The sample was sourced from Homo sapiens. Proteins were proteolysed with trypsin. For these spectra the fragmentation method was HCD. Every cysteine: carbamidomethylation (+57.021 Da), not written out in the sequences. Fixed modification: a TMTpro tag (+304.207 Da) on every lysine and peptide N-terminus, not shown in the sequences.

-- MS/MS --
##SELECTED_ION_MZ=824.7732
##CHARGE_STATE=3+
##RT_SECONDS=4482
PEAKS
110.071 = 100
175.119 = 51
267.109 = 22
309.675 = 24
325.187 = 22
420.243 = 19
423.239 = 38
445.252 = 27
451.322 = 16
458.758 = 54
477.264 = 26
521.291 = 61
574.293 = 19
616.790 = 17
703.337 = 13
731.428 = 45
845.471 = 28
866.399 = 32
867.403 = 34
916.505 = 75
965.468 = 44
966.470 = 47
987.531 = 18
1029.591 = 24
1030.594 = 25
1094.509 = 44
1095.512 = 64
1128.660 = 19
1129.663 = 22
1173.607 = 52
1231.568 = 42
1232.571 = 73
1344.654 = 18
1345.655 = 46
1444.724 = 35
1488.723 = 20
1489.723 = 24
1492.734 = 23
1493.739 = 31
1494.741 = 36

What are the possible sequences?
DTPLNAIVIHEVYEEGAAAR (99%)

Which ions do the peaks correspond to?
110.071 Imm-H; 175.119 y1+; 267.109 HE internal; 325.187 PLN internal; 420.243 b1+; 445.252 y5+; 521.291 b2+; 574.293 y6+; 703.337 y7+; 731.428 b4+; 845.471 b5+; 866.399 y8+; 867.403 y8+ iso1; 916.505 b6+; 965.468 y9+; 966.470 y9+ iso1; 1029.591 b7+; 1030.594 b7+ iso1; 1094.509 y10+; 1128.660 b8+; 1129.663 b8+ iso1; 1231.568 y11+; 1344.654 y12+

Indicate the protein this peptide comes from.
InaD-like protein (PATJ, Q8NI35), residues 1456 to 1475.